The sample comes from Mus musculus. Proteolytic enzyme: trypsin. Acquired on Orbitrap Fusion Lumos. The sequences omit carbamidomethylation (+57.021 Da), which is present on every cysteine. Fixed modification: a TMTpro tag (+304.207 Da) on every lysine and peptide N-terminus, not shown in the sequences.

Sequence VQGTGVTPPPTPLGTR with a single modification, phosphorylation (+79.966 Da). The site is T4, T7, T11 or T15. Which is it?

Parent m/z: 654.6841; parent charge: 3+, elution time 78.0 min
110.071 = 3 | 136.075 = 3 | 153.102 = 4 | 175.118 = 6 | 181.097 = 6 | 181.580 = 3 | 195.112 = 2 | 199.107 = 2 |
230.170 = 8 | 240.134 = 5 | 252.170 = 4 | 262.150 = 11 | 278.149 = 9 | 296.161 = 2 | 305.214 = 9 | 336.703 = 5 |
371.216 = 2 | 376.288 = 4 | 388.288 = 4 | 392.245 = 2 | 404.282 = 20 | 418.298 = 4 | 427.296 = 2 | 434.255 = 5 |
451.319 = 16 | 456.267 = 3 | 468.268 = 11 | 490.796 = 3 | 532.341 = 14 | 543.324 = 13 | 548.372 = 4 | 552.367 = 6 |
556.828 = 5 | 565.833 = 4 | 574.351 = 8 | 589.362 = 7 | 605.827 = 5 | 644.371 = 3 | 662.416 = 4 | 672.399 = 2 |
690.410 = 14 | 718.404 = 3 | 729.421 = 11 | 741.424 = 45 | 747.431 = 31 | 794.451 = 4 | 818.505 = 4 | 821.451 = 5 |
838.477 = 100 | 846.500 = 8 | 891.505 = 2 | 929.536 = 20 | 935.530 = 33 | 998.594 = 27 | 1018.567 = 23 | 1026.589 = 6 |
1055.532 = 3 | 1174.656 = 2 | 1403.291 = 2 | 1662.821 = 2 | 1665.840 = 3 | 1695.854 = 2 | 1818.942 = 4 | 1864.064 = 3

The answer is T7, corresponding to VQGTGVT[Phospho]PPPTPLGTR. T7 accounts for b4 at 690.410, b5 at 747.431 and b6 at 846.500, which T4 cannot do. Supporting ion data: y7 at 741.424, y8 at 838.477 and y9 at 935.530. Fit: T7, not T11. What is seen for y7 at 741.424, y8 at 838.477 and y9 at 935.530 fits T7 and does not fit T15.

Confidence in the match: 99%
Ion assignments:
175.118 y1
543.324 y5
644.371 y6
741.424 y7
371.216 y7^2
838.477 y8
935.530 y9
468.268 y9^2
404.282 b1
532.341 b2
589.362 b3
690.410 b4
747.431 b5
846.500 b6
821.451 y8-17
1018.567 y10-98
1174.656 y12-98
672.399 b4-18
729.421 b5-18
929.536 b7-98
1026.589 b8-98
376.288 a1
662.416 a4
818.505 a6
181.097 internal PT-18
195.112 internal PP
199.107 internal PT
278.149 internal PPT-18
296.161 internal PPT
305.214 whole tag